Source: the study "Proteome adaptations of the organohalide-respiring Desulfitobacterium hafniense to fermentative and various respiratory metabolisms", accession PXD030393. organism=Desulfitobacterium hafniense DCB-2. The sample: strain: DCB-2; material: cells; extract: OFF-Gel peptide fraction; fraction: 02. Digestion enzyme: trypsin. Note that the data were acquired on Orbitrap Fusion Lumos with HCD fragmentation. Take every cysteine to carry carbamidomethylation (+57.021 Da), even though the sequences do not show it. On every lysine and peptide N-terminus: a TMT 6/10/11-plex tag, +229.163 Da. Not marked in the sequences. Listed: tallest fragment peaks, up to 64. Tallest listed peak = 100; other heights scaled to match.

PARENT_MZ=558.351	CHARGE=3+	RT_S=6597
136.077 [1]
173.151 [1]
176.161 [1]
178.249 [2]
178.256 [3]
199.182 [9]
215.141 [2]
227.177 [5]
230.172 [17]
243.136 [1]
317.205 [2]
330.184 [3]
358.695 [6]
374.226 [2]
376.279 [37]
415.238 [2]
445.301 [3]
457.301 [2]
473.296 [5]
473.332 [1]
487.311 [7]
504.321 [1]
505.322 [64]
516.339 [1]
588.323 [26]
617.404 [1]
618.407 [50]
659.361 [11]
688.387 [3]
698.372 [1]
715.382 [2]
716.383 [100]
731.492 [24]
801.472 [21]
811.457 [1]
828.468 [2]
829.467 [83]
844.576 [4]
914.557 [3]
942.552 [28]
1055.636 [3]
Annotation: 199.182 -> internal LL-CO | 215.141 -> internal LE-CO | 227.177 -> internal LL | 230.172 -> whole tag | 243.136 -> internal LE | 317.205 -> b1 | 374.226 -> b2 | 376.279 -> y1 | 445.301 -> a3 | 473.296 -> b3 | 487.311 -> y2-H2O | 505.322 -> y2 | 588.323 -> b4 | 618.407 -> y3 | 659.361 -> b5 | 688.387 -> a6 | 698.372 -> b6-H2O | 716.383 -> b6 | 731.492 -> y4 | 801.472 -> a7 | 811.457 -> b7-H2O | 829.467 -> b7 | 844.576 -> y5 | 914.557 -> a8 | 942.552 -> b8 | 1055.636 -> b9
Proposed peptide: SGVDAGLLLLEK (99%)
PTMs: only the fixed ones | Formula: C70[13C]8H135N15[15N]2O22 | Calculated mass: 1672.0177 Da | Intensity explained: 94% | Bonds covered: 11 of 11 | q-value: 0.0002 | Protein's organism: Desulfitobacterium hafniense | Precursor neutral mass: 1672.031 Da | Order not fixed by the main ion series: none